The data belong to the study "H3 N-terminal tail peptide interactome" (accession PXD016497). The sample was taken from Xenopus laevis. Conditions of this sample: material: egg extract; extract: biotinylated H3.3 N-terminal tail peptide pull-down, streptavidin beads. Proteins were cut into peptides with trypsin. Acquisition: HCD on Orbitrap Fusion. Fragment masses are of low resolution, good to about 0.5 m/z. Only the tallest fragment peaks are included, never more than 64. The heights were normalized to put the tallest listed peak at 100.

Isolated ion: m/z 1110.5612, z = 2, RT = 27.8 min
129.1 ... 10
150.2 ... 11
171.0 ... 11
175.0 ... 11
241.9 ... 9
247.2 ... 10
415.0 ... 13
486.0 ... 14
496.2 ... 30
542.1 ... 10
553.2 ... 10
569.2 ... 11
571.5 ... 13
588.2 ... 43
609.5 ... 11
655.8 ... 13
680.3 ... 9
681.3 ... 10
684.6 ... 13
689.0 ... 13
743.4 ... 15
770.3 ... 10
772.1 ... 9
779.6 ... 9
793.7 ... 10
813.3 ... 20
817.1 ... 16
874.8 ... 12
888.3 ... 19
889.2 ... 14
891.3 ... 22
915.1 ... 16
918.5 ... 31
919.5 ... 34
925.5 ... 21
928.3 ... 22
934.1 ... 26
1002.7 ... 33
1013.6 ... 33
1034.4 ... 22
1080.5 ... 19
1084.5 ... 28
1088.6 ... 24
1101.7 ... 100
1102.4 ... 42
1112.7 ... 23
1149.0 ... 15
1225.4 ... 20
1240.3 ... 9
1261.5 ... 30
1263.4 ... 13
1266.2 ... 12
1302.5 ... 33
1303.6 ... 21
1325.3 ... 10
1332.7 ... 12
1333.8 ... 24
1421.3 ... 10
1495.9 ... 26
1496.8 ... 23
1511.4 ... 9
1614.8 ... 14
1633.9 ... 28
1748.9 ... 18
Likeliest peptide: KSGVTDHYALDDTHALHLAR
Match probability: 99%
Could also be: none
Formula: C96H150N30O31 | Observed mass: 2219.108 Da | Residues whose order the peaks leave open: K1-S2, G3-T5, H7-Y8, L10-D12, T13-H14, A15-L16, H17-A19
Fragment matches: y1 at 175.0; y4 at 496.2; y6 at 680.3; y8 at 918.5; y11 at 1261.5; y12 at 1332.7; y14++ at 817.1; y15++ at 874.8; y18++ at 1002.7; b6 at 588.2; b8 at 888.3; b12 at 1302.5; p-H2O++ at 1101.7; p-NH3++ at 1102.4; b12 iso1 at 1303.6